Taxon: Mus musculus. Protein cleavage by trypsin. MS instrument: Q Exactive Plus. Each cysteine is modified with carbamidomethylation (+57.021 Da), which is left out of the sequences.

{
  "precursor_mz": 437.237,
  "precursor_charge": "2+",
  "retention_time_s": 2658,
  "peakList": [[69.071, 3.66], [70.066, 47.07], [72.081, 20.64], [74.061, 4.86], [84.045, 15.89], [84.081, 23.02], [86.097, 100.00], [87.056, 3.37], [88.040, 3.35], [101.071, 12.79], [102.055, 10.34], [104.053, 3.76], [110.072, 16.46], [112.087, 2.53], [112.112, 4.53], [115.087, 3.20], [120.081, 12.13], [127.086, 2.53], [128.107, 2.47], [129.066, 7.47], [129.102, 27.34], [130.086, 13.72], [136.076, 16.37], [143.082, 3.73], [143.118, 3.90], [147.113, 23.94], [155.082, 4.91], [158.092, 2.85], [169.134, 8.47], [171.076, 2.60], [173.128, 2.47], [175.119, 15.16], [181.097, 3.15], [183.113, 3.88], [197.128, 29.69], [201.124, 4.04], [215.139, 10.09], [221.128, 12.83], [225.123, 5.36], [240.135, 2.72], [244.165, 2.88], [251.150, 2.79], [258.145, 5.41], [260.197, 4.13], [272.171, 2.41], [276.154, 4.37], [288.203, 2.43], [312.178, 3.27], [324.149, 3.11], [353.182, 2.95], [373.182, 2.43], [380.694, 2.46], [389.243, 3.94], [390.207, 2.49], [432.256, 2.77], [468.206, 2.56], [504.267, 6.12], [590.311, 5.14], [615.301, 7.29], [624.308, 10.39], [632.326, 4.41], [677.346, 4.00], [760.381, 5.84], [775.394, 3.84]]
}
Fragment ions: none made
Interpretation: unassigned